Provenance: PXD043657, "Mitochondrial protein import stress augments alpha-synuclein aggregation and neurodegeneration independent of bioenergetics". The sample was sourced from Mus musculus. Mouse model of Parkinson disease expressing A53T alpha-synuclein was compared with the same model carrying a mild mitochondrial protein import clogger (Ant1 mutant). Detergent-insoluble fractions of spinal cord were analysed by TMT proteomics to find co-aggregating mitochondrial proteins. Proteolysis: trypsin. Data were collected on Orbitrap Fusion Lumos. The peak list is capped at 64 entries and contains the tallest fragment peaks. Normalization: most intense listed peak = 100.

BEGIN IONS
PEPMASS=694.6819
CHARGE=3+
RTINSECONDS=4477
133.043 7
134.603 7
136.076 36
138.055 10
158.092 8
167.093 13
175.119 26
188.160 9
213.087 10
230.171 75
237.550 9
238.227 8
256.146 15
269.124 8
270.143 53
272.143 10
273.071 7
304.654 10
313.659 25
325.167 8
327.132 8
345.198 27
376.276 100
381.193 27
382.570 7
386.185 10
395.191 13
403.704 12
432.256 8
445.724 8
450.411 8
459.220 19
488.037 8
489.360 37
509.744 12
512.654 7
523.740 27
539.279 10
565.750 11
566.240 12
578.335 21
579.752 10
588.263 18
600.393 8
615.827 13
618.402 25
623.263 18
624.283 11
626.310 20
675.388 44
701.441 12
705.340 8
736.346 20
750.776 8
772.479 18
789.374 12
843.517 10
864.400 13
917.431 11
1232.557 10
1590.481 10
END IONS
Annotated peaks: 376.276 y1 +K[TMT6plex] | 489.360 y2 +L | 618.402 y3 +E | 345.198 b1 +[TMT6plex]-D | 539.279 b2 +H[Carbamidomethyl] | 270.143 b2(2+) | 626.310 b3 +S | 313.659 b3(2+) | 789.374 b4 +Y | 395.191 b4(2+) | 917.431 b5 +Q | 459.220 b5(2+) | 523.740 b6(2+) +E | 588.263 b7(2+) +E | 600.393 y3-H2O | 701.441 y4-CH4SO | 772.479 y5-CH4SO | 843.517 y6-CH4SO | 304.654 b3-H2O(2+) | 386.185 b4-H2O(2+) | 579.752 b7-NH3(2+) | 136.076 Y immonium | 230.171 intact tag
Top hit: [TMT6plex]-DH[Carbamidomethyl]SYQEEAAM[Oxidation]ELK[TMT6plex]
ID confidence: strong
Alternatives: none close
Molecular formula: C83[13C]8H142N20[15N]2O31S | Intensity explained: 56% | Backbone bonds with an ion: 10 of 12 | Protein match: Myelin-oligodendrocyte glycoprotein (Mog, Q61885) | Protein positions: 130-142 | Order not shown by the fragments: A8-M10